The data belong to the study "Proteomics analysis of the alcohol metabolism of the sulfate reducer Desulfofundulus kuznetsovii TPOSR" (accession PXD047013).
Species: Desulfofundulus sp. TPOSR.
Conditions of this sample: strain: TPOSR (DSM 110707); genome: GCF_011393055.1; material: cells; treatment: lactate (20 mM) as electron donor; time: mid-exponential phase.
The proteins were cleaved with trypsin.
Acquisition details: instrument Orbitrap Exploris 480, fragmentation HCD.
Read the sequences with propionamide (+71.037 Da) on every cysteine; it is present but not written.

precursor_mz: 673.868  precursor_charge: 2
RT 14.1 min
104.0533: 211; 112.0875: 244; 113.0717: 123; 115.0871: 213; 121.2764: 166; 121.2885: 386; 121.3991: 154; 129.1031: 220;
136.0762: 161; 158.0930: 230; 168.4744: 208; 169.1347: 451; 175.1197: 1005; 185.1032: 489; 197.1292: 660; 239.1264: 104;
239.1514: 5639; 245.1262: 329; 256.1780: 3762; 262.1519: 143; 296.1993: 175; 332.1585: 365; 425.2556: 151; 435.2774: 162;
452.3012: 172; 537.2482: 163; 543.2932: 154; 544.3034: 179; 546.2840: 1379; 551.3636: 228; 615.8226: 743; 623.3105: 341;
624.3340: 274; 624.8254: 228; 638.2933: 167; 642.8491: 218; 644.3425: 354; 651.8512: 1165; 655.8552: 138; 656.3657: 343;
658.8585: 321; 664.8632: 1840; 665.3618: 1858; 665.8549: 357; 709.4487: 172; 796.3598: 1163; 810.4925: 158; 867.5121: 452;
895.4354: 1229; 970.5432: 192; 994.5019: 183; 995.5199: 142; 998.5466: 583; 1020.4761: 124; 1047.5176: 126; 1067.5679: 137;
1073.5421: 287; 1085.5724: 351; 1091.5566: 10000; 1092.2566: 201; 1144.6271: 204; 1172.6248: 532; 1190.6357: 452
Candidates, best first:
1. VRPVVGTTGMSSR [0.99]
Modifications: none; Chemical formula: C55H99N19O18S; Share of listed intensity explained: 83%; Bond coverage: 11 of 12; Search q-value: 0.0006; Protein match: 4-hydroxy-tetrahydrodipicolinate reductase (dapB, A0A1M6B6A5); Cleavage: one end was not made by the enzyme
Peak labels:
104.0533: 211 immonium M; 112.0875: 244 immonium R-NH3; 113.0717: 123 ?; 115.0871: 213 ?; 121.2764: 166 ?; 121.2885: 386 ?; 121.3991: 154 ?; 129.1031: 220 ?;
136.0762: 161 ?; 158.0930: 230 y1-NH3; 168.4744: 208 ?; 169.1347: 451 int(PV-CO); 175.1197: 1005 y1; 185.1032: 489 ?; 197.1292: 660 int(PV); 239.1264: 104 ?;
239.1514: 5639 b2-NH3; 245.1262: 329 y2-NH3; 256.1780: 3762 b2; 262.1519: 143 y2; 296.1993: 175 int(PVV); 332.1585: 365 y3-NH3; 425.2556: 151 b9-H2O 2+; 435.2774: 162 b4-NH3;
452.3012: 172 b4; 537.2482: 163 y5; 543.2932: 154 b11 2+; 544.3034: 179 ?; 546.2840: 1379 y11 2+; 551.3636: 228 b5; 615.8226: 743 y12-NH3 2+; 623.3105: 341 ?;
624.3340: 274 y12 2+; 624.8254: 228 ?; 638.2933: 167 y6; 642.8491: 218 ?; 644.3425: 354 ?; 651.8512: 1165 ?; 655.8552: 138 ?; 656.3657: 343 ?;
658.8585: 321 ?; 664.8632: 1840 precursor-H2O 2+; 665.3618: 1858 precursor-NH3 2+; 665.8549: 357 ?; 709.4487: 172 b7; 796.3598: 1163 y8; 810.4925: 158 b8; 867.5121: 452 b9;
895.4354: 1229 y9; 970.5432: 192 ?; 994.5019: 183 y10; 995.5199: 142 ?; 998.5466: 583 b10; 1020.4761: 124 ?; 1047.5176: 126 ?; 1067.5679: 137 b11-H2O;
1073.5421: 287 y11-H2O; 1085.5724: 351 b11; 1091.5566: 10000 y11; 1092.2566: 201 ?; 1144.6271: 204 a12; 1172.6248: 532 b12; 1190.6357: 452 ?